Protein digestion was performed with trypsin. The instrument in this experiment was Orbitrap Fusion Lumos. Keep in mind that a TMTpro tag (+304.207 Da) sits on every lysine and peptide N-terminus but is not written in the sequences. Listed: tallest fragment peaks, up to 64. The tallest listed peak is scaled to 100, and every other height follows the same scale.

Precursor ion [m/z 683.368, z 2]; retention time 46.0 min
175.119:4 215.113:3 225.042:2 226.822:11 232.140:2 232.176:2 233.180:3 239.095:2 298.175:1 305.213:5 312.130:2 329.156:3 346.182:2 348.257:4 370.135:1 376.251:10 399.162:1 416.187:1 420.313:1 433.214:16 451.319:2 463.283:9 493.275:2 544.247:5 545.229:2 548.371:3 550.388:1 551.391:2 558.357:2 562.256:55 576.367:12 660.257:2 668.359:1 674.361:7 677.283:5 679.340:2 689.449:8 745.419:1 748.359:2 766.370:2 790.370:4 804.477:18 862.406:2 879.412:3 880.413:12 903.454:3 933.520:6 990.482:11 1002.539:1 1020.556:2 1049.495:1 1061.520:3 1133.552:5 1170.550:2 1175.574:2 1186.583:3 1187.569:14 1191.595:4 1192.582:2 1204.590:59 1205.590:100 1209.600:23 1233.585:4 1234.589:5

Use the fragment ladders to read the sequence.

The precursor is at m/z 683.368, its charge is 2+, and its neutral mass is 1364.721 Da.

With water plus a proton (19.018) as the starting point, the y ladder from the C-terminus reads:
y1 175.119: +156.101 = R
y2 232.140: +57.021 = G
y3 346.182: +114.042 = N
y4 433.214: +87.032 = S
y5 562.256: +129.042 = E
y6 677.283: +115.027 = D
y7 790.370: +113.087 = L/I
y8 903.454: +113.084 = L/I
y9 990.482: +87.028 = S
Spacing between the final y ion and MH+: 375.25 = A with the terminal +304.21

Start at 1.007 (a proton) and follow the b series from the N-terminus:
b1 376.251: +375.244 = A with the terminal +304.21
b2 463.283: +87.032 = S
b3 576.367: +113.084 = L/I
b4 689.449: +113.082 = L/I
b5 804.477: +115.028 = D
b6 933.520: +129.043 = E
b7 1020.556: +87.036 = S
Delta mass, final b ion to full peptide (MH+ minus water): 327.16 = an open gap

The peptide assignment is ASIIDESNGR, for which the calculated mass is 1364.722 Da. The masses do not tell L from I, so that choice is not read from the ladders.

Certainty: very high, 99%
Assignments: 175.119 -> y1, 215.113 -> y2-NH3, 232.140 -> y2, 305.213 -> tag ion, 329.156 -> y3-NH3, 346.182 -> y3, 348.257 -> a1, 376.251 -> b1, 416.187 -> y4-NH3, 433.214 -> y4, 463.283 -> b2, 544.247 -> y5-H2O, 545.229 -> y5-NH3, 548.371 -> a3, 558.357 -> b3-H2O, 562.256 -> y5, 576.367 -> b3, 660.257 -> y6-NH3, 674.361 -> p-H2O++, 677.283 -> y6, 689.449 -> b4, 790.370 -> y7, 804.477 -> b5, 903.454 -> y8, 933.520 -> b6, 990.482 -> y9, 1002.539 -> b7-H2O, 1020.556 -> b7